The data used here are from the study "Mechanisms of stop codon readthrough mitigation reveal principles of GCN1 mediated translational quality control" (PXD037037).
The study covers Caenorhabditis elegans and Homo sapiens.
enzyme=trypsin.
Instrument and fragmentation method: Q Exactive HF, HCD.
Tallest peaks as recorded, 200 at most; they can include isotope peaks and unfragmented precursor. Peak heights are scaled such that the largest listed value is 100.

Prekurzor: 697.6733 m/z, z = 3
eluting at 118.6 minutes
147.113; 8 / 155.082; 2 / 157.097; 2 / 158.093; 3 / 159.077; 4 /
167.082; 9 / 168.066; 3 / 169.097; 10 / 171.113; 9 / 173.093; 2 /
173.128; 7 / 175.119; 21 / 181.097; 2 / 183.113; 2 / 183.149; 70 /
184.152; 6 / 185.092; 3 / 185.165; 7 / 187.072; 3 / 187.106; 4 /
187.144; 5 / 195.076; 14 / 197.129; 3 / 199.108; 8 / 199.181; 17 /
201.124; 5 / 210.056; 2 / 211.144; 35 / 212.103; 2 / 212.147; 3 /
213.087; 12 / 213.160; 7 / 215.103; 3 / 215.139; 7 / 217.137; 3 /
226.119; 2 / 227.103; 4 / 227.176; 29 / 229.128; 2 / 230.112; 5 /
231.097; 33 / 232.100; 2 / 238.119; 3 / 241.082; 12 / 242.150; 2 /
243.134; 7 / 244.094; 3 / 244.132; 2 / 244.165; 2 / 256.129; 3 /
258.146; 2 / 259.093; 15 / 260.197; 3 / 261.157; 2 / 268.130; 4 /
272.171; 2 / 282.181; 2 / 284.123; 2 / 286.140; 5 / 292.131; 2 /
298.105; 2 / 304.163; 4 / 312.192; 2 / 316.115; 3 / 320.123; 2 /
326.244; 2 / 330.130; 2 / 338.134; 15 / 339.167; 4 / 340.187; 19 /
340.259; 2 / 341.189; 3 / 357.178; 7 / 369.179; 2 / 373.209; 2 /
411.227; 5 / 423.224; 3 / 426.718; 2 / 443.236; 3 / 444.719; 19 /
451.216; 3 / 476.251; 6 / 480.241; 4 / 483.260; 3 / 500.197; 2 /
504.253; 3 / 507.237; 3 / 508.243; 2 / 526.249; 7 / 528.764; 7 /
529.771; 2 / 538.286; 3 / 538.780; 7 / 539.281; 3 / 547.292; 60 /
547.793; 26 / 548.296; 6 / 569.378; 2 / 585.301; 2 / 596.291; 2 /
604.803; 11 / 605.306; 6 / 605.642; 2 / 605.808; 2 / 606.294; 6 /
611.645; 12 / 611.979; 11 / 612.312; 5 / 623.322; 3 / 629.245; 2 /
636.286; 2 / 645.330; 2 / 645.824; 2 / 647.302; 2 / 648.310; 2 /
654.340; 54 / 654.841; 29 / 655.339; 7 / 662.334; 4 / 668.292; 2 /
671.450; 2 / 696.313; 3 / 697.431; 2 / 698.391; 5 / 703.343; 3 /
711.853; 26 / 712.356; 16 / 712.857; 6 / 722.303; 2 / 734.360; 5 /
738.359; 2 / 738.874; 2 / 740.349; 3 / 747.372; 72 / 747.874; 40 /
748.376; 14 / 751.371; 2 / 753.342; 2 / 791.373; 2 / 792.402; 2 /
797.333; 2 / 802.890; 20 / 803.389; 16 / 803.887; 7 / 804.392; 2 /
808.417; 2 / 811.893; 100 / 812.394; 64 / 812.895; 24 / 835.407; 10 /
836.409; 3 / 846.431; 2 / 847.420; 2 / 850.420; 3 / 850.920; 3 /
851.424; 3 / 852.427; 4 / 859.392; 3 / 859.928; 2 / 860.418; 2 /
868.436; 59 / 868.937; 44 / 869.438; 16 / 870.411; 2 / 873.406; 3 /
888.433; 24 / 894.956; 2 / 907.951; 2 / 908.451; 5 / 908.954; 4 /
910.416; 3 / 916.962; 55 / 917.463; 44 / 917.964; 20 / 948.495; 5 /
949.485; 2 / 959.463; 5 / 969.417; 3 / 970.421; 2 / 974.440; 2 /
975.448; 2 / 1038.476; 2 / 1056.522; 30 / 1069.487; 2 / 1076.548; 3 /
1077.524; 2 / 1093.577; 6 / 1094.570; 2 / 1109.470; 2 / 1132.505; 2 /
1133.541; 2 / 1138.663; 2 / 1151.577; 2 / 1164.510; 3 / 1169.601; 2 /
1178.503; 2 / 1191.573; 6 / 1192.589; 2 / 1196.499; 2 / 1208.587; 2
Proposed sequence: EEPLEADVDQLTQYRER 99%
Modified residues: none
Calculated mass: 2089.9916 Da
Backbone bonds with an ion: 13 of 16
Protein's organism: Caenorhabditis elegans
Assignments: y1-NH3 = 158.093, internal-AD-CO = 159.077, y1 = 175.119, internal-PL-CO = 183.149, internal-PL-CO M+1 = 184.152, internal-AD = 187.072, internal-DV-CO = 187.106, internal-LT-CO = 187.144, internal-LT-H2O = 197.129, internal-EP-CO = 199.108, internal-PL = 211.144, internal-TQ-H2O = 212.103, internal-PL M+1 = 212.147, internal-DV = 215.103, internal-LT = 215.139, internal-EP = 227.103, internal-TQ = 230.112, a2 = 231.097, a2 M+1 = 232.100, b2-H2O = 241.082, internal-QL = 242.150, internal-LE = 243.134, internal-DQ = 244.094, b2 = 259.093, internal-ADV = 286.140, internal-QY = 292.131, internal-EAD-H2O = 298.105, y2 = 304.163, internal-EAD = 316.115, internal-DVD = 330.130, b3-H2O = 338.134, internal-EPL = 340.187, internal-EPL M+1 = 341.189, internal-DQL = 357.178, internal-PLEA = 411.227, y6++ = 426.718, y3-NH3 = 443.236, b4-H2O = 451.216, y7++ = 483.260, internal-PLEAD = 526.249, y8-H2O++ = 538.286, y8-NH3++ = 538.780, y8-NH3++ M+1 = 539.281, y8++ = 547.292, y8++ M+1 = 547.793, y8++ M+2 = 548.296, y9-NH3++ = 596.291, y9++ = 604.803, y9++ M+1 = 605.306, y9++ M+2 = 605.808, y15+++ = 611.645, y15+++ M+1 = 611.979, y15+++ M+2 = 612.312, y4 = 623.322, y10-H2O++ = 645.330, y10-NH3++ = 645.824, y10++ = 654.340, y10++ M+1 = 654.841, y10++ M+2 = 655.339, y11-NH3++ = 703.343, y11++ = 711.853, y11++ M+1 = 712.356, y11++ M+2 = 712.857, y5-NH3 = 734.360, y12++ = 747.372, y12++ M+1 = 747.874, y12++ M+2 = 748.376, y13-H2O++ = 802.890, y13-H2O++ M+1 = 803.389, y13-H2O++ M+2 = 803.887, y13-H2O++ M+3 = 804.392, y13++ = 811.893, y13++ M+1 = 812.394, y13++ M+2 = 812.895, y6-NH3 = 835.407, y6-NH3 M+1 = 836.409, y6 = 852.427, y14-NH3++ = 859.928, y14++ = 868.436, y14++ M+1 = 868.937, y14++ M+2 = 869.438, y15-H2O++ = 907.951, y15-NH3++ = 908.451, y15-NH3++ M+1 = 908.954, y15++ = 916.962, y15++ M+1 = 917.463, y15++ M+2 = 917.964, y7-NH3 = 948.495, y8-NH3 = 1076.548, y8 = 1093.577, b10-NH3 = 1109.470, y9-NH3 = 1191.573
Likely interfering peptide: LLIPAPEGTDELK, 2+, precursor 698.39. Ions: y1 = 147.113, b2 = 227.176, y2 = 260.197, b3 = 340.259, y6 = 662.334, y8 = 888.433, y9 = 959.463, y10 = 1056.522, y11 = 1169.601